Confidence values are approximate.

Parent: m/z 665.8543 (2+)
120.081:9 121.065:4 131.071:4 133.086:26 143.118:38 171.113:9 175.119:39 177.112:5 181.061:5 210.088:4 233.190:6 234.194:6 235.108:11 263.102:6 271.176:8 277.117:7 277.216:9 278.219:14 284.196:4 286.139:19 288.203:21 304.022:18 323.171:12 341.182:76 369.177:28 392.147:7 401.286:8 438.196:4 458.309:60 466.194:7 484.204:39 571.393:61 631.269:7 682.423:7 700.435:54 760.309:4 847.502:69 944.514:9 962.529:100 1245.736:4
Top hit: (pyro)-QSGIDFELGLIR
Confidence: firm, 99%
Mods: cyclisation to pyroglutamate on the N-terminus; Molecular formula: C60H95N15O19; Monoisotopic mass: 1329.6929 Da; Error: +0.9 ppm; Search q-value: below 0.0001; Protein: Amidophosphoribosyltransferase (purF, A0AAI8MPA0); Location: 310-321
Matched peaks: 962.529 y8; 341.182 a4; 847.502 y7; 571.393 y5; 458.309 y4; 700.435 y6; 175.119 y1; 484.204 b5; 143.118 int(GI-CO); 369.177 b4; 288.203 y2; 286.139 int(GID); 235.108 int(DF-CO); 944.514 y8-H2O; 120.081 imm(F); 171.113 int(GI); 401.286 y3; 271.176 y2-NH3; 682.423 y6-H2O; 631.269 b6; 392.147 int(DFE); 466.194 b5-H2O; 277.117 int(FE); 263.102 int(DF); 181.061 b2-H2O; 284.196 int(LGL); 760.309 b7

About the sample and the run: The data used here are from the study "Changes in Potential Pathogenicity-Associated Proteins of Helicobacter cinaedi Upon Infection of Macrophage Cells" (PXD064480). The specimen is from Helicobacter cinaedi CCUG 18818 = ATCC BAA-847. The sample: strain: ATCC BAA-847. Digestion of the proteins employed trypsin. The spectra were recorded on Q Exactive HF.